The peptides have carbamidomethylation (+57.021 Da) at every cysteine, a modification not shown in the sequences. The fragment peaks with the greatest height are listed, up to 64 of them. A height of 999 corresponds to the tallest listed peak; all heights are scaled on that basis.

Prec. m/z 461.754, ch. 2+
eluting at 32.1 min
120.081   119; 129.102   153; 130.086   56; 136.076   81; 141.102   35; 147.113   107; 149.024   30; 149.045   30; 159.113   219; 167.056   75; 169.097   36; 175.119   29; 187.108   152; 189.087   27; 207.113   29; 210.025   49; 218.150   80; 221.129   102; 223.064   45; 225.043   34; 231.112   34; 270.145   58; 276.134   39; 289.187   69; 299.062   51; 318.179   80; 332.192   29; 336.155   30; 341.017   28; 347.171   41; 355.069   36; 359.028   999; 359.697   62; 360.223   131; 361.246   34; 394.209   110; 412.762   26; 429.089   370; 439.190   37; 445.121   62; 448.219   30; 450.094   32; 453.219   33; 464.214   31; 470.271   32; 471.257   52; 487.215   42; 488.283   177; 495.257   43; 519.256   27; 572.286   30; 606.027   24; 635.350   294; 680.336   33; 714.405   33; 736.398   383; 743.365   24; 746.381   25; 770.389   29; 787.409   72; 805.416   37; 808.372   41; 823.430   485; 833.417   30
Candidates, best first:
  VSTFQAAAK [99%]
Mods: none
Formula: C41H67N11O13
Calculated mass: 921.4920 Da
Share of listed intensity explained: 50%
Protein match: Carnitine O-acetyltransferase, mitochondrial (CAT2, Q5AMQ5)
Location: 497-505
Protein's organism: Candida albicans
Order taken from the database: none
Peak assignments:
m/z 120.081: Imm-F
m/z 129.102: y1-H2O
m/z 130.086: y1-NH3
m/z 147.113: y1
m/z 159.113: a2
m/z 169.097: b2-H2O
m/z 187.108: b2
m/z 189.087: internal-ST
m/z 218.150: y2
m/z 270.145: b3-H2O
m/z 276.134: internal-FQ
m/z 289.187: y3
m/z 318.179: y6++
m/z 336.155: internal-STF
m/z 347.171: internal-FQA
m/z 359.697: y7-H2O++
m/z 360.223: y4
m/z 448.219: internal-TFQA
m/z 464.214: internal-STFQ
m/z 471.257: y5-NH3
m/z 488.283: y5
m/z 635.350: y6
m/z 736.398: y7
m/z 805.416: y8-H2O
m/z 823.430: y8

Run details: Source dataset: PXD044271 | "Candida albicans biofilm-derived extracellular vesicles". The sample material stems from Candida albicans. Experimental condition: strain: SC5314; material: biofilm-derived extracellular vesicles; medium: RPMI 1640 with HEPES; time: 48 h biofilm growth. Peptides were produced with trypsin as the protease. Which instrument? Q Exactive HF.